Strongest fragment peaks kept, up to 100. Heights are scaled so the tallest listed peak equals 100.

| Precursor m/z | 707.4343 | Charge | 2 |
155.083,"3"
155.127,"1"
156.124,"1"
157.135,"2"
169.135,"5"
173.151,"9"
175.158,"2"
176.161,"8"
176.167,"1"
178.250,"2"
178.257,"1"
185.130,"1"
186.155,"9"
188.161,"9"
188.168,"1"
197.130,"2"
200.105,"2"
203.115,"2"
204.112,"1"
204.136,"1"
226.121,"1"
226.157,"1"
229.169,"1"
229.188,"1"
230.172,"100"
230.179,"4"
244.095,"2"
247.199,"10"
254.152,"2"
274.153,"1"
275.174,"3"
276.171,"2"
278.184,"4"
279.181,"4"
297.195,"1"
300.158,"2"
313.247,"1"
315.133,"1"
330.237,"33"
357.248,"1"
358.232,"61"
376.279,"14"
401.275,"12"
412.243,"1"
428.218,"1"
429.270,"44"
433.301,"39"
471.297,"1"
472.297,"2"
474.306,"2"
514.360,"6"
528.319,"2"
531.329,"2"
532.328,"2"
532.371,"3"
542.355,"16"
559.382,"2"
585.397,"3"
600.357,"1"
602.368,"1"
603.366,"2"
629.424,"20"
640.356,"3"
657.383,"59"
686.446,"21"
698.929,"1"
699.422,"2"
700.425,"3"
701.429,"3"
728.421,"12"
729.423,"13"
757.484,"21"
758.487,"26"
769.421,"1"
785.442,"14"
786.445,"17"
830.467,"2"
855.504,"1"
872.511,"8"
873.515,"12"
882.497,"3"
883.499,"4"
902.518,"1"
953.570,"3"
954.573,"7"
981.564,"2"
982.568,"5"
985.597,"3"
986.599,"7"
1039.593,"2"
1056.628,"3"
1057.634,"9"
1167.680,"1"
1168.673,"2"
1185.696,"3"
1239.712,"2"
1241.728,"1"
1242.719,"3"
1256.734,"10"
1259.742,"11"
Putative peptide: (+229.16)-QALDAGPVGK(+229.16)
Assignment confidence: near certain, 99%
Alternative assignments: nothing close
PTMs: a TMT 6/10/11-plex tag on the N-terminus and a TMT 6/10/11-plex tag on K10
Formula: C57[13C]8H110N14[15N]2O18
Theoretical neutral mass: 1412.8393 Da
Matched intensity: 67%
Fragment ions: 155.083 is int(GP), 157.135 is int(AL-28), 169.135 is int(PV-28), 185.130 is int(AL), 197.130 is int(PV), 226.121 is int(AGP), 230.172 is cleaved tag, 244.095 is int(DAG), 254.152 is int(GPV), 300.158 is int(ALD), 330.237 is a1, 358.232 is b1, 376.279 is y1, 401.275 is a2, 412.243 is b2-17, 429.270 is b2, 433.301 is y2, 514.360 is a3, 532.371 is y3, 542.355 is b3, 629.424 is y4, 640.356 is b4-17, 657.383 is b4, 686.446 is y5, 700.425 is a5, 728.421 is b5, 757.484 is y6, 785.442 is b6, 872.511 is y7, 882.497 is b7, 953.570 is a8, 981.564 is b8, 985.597 is y8, 1056.628 is y9

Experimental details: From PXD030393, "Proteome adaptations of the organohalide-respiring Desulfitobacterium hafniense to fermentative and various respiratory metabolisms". Biological source: Desulfitobacterium hafniense DCB-2. Proteins were digested with trypsin. Tandem mass spectra were obtained on Orbitrap Fusion Lumos by means of HCD fragmentation.